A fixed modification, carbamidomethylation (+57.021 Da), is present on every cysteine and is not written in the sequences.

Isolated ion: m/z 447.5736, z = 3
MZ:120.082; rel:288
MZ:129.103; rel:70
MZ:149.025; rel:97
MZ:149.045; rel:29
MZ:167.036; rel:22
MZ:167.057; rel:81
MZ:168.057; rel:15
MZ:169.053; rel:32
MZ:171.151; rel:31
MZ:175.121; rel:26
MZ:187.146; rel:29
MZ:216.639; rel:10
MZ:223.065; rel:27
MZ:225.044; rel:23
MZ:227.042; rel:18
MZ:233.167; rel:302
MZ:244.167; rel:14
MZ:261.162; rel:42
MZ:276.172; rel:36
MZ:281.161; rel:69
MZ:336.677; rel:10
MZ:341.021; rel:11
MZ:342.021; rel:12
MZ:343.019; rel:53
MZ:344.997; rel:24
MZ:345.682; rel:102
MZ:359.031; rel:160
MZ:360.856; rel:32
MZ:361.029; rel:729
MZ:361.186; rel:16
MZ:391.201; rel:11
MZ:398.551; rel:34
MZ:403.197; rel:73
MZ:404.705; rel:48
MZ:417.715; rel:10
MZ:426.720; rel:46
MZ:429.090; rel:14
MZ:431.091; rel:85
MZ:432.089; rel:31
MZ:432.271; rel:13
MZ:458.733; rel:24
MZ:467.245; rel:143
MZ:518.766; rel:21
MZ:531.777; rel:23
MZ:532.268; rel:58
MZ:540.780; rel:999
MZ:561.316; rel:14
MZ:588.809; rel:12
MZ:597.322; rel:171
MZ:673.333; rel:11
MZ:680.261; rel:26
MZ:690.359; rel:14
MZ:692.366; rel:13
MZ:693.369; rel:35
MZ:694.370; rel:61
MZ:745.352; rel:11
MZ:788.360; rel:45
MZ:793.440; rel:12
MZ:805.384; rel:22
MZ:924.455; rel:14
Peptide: FIFKDEERTR
Conf.: high, 99%
Modified residues: none
Formula: C60H93N17O18
Monoisotopic mass: 1339.6884 Da
Precursor error: +7.8 ppm
Cleavages seen: 9 of 9
From protein: Tribbles homolog 2 (TRIB2, Q92519)
Protein's organism: Homo sapiens
Precursor neutral mass: 1339.699 Da
Order not shown by the fragments: none
Ion assignments: y8++ (540.780); a2 (233.167); imm(F) (120.082); y9++ (597.322); y7++ (467.245); y5++ (345.682); y6++ (403.197); y4++ (281.161); y8-NH3++ (532.268); y6-NH3 (788.360); b2 (261.162); y2 (276.172); y9+++ (398.551); y8+++ (360.856); y1 (175.121); y7-NH3++ (458.733); y8-H2O++ (531.777); y6 (805.384); y5 (690.359); y4 (561.316); y3 (432.271); y9-NH3++ (588.809); FKD internal (391.201); y5-NH3 (673.333); y3++ (216.639); y5-H2O++ (336.677)

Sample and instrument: The sample is from Homo sapiens. Digestion was done with trypsin. Fragmented by HCD.